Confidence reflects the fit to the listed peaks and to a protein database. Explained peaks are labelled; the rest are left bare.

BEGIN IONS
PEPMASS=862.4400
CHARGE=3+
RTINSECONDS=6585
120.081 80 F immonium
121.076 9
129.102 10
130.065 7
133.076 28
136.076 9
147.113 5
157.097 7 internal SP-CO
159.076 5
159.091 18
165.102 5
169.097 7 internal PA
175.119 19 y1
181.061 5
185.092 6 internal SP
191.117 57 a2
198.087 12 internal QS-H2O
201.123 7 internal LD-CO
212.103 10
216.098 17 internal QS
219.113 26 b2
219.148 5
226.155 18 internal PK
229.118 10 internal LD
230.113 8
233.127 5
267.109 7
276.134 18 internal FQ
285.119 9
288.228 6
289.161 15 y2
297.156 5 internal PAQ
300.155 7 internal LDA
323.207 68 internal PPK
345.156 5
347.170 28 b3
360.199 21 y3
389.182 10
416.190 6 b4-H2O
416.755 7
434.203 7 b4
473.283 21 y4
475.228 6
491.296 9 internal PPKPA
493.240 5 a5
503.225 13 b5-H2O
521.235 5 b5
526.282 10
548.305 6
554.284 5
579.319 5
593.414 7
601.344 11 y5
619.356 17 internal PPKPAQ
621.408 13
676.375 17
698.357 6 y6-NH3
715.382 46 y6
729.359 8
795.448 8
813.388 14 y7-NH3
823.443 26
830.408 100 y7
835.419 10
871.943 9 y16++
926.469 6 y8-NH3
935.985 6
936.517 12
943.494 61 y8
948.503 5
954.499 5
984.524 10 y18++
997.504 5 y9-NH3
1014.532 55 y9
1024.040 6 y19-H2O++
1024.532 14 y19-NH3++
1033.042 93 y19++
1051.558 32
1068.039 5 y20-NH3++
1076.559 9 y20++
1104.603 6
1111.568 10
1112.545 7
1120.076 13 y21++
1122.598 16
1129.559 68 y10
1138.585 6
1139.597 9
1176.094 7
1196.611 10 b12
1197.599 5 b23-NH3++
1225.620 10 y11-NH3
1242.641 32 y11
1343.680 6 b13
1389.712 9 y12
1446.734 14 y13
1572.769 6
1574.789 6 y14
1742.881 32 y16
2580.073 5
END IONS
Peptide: AFQSSPPKPAQGFLDAIDNQLANR (prob. 0.99)
Modifications: none | Formula: C114H177N33O36 | Error: -2.0 ppm | Bonds covered: 20 of 23 | Protein: LysM domain-containing protein (AXG93_4448s1050, A0A176VD03) | Position in protein: 1233-1256 | Organism: Marchantia polymorpha | Precursor neutral mass: 2584.298 Da | Order not shown by the fragments: A1-F2, P7-K8, P9-A10

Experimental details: This sample is of Marchantia polymorpha origin. Proteolysis was carried out with trypsin. Run on Orbitrap Exploris 480, fragmented with HCD.